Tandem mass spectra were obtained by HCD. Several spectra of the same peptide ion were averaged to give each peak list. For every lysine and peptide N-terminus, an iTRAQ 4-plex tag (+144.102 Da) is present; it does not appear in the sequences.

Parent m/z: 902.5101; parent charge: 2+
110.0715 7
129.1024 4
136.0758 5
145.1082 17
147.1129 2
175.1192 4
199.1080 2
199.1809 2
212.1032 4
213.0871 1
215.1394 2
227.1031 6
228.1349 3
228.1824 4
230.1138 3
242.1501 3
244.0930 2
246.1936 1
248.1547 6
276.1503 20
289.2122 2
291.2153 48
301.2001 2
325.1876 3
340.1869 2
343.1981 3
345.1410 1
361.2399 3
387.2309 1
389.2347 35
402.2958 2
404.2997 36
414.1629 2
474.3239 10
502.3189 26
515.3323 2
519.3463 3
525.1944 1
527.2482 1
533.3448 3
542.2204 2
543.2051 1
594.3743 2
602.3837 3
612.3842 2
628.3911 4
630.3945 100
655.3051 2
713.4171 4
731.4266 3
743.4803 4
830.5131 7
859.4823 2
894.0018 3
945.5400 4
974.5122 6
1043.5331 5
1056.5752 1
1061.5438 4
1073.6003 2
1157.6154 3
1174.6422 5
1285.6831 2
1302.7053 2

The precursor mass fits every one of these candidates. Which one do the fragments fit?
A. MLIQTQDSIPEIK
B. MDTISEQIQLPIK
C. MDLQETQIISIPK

Option A, MLIQTQDSIPEIK.

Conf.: 99%
Matched peaks:
145.1082,intact tag
199.1080,int PE-CO
212.1032,int QT-H2O
227.1031,int PE
230.1138,int QT
242.1501,int IQ
244.0930,int QD
248.1547,a1
276.1503,b1
291.2153,y1
325.1876,int IQT-H2O
340.1869,int IPE
343.1981,int IQT
345.1410,int TQD
361.2399,a2
389.2347,b2
404.2997,y2
474.3239,a3
502.3189,b3
515.3323,y3-H2O
533.3448,y3
612.3842,y4-H2O
713.4171,b5-H2O
731.4266,b5
743.4803,y5
830.5131,y6
859.4823,b6
894.0018,parent-NH3^2
945.5400,y7
974.5122,b7
1043.5331,b8-H2O
1056.5752,y8-NH3
1061.5438,b8
1073.6003,y8
1285.6831,y10-NH3
1302.7053,y10